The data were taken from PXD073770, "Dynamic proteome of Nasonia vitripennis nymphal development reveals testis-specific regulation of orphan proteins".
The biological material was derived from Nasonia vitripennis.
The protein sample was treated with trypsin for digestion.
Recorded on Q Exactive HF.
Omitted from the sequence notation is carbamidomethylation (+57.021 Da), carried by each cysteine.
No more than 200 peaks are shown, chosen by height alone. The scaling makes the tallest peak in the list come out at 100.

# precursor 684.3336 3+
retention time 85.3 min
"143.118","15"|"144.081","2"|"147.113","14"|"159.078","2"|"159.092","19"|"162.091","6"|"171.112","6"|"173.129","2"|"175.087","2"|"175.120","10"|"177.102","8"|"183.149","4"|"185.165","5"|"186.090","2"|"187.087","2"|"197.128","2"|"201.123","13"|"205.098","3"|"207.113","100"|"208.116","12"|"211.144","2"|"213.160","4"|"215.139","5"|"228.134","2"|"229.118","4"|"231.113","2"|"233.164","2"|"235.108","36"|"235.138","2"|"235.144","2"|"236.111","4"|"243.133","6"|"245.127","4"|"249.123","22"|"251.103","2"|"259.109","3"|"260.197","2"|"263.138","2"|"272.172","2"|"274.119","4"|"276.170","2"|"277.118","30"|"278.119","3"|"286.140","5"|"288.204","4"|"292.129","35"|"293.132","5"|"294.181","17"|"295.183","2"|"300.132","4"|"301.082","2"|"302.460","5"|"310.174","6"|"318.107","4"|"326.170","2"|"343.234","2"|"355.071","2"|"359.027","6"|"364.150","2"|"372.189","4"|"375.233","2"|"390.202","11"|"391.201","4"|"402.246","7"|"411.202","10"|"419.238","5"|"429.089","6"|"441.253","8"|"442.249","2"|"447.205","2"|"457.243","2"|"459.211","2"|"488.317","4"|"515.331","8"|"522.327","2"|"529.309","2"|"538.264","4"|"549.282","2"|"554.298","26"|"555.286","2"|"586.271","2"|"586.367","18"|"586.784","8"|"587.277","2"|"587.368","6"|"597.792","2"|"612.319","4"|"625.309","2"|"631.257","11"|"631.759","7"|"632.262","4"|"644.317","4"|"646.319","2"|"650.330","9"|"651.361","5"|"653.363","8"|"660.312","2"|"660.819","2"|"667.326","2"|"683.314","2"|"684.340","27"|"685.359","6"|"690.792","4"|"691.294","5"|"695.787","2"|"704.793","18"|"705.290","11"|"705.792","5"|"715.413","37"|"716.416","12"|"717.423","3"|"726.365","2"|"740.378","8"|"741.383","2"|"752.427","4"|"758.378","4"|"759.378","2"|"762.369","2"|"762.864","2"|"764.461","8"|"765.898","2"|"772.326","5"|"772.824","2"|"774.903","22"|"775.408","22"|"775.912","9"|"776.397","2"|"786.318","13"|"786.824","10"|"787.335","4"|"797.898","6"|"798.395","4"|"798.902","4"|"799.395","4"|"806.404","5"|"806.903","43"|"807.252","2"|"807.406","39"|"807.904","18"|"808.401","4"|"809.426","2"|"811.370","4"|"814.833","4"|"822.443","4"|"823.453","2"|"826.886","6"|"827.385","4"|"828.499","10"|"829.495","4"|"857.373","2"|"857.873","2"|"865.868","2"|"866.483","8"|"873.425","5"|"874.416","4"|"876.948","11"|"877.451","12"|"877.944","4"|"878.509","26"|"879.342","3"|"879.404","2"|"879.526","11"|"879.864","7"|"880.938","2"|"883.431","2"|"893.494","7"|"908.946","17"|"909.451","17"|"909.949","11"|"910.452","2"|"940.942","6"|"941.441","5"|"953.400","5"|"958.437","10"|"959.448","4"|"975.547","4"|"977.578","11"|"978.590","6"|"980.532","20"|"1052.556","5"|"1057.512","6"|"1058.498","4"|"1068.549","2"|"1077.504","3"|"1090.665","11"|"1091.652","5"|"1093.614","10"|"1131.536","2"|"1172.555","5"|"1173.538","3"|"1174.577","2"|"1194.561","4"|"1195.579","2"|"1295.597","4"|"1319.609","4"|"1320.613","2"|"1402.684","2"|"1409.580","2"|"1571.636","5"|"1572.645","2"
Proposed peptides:
* GIDIEDITHVFNYDFPR 90%
Mods: none; Monoisotopic mass: 2049.9796 Da; Share of listed intensity explained: 7%; Bond coverage: 11 of 16; Protein match: RNA helicase (A0A7M7H7Y5); Residues: 565-581; Taxon: Nasonia vitripennis
Interpreted peaks: 143.118: a2; 958.437: y7; 175.120: y1; 171.112: b2; 1057.512: y8; 940.942: y15(2+); 826.886: y13(2+); 286.140: b3; 941.441: y15(2+)+i; 419.238: y3; 1194.561: y9; 811.370: y6; 959.448: y7+i; 874.416: y14-H2O(2+); 827.385: y13(2+)+i; 762.369: y12(2+); 272.172: y2; 597.792: y9(2+); 762.864: y12(2+)+i; 883.431: y14(2+)